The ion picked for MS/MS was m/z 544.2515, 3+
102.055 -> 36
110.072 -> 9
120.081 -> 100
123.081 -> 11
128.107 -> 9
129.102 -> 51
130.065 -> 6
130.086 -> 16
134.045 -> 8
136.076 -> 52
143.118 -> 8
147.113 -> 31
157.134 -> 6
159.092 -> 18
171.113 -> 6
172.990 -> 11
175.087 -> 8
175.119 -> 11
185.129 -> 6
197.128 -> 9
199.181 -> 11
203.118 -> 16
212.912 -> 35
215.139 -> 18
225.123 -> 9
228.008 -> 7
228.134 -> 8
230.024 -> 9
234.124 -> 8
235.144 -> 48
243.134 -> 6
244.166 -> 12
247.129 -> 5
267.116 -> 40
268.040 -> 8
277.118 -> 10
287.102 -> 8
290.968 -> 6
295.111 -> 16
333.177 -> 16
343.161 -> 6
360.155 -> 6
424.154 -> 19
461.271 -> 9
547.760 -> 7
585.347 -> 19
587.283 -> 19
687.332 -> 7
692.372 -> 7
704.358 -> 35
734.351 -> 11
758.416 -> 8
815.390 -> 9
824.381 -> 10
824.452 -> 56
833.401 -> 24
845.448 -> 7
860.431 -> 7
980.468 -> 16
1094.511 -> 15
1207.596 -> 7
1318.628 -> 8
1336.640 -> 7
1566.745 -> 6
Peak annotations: 147.113 = y1+ +K, 333.177 = y3+ +GE, 461.271 = y4+ +K, 704.358 = y6+ +NE, 833.401 = y7+ +E, 980.468 = y8+ +F, 1094.511 = y9+ +N, 547.760 = y9++, 1207.596 = y10+ +I, 1336.640 = y11+ +E, 295.111 = b2+ +M(ox)F, 424.154 = b3+ +E, 129.102 = y1-H2O+, 130.086 = y1-NH3+, 687.332 = y6-NH3+, 815.390 = y7-H2O+, 1318.628 = y11-H2O+, 360.155 = b3-CH4SO+, 587.283 = b5-CH4SO+, 734.351 = b6-CH4SO+, 267.116 = a2+, 102.055 = E immonium, 120.081 = F immonium
Proposed peptides:
1. M(ox)FEINFENEKGEK, very strong
Formula: C71H107N17O25S
Calculated monoisotopic mass: 1629.7345 Da
Mass error: -1.1 ppm
Bond coverage: 9 of 12
Measured neutral mass: 1629.733 Da
Order not shown by the fragments: M1-F2, N8-E9, G11-E12

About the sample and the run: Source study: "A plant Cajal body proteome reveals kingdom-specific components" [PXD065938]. Taxonomy: Nicotiana benthamiana. Conditions of this sample: material: leaf; extract: streptavidin-enriched biotinylated proteins; treatment: biotin labelling; method: Q Exactive HF, top7; pooled peak list. Enzyme: trypsin. Charge deconvolution was applied to those fragments whose charge was readable.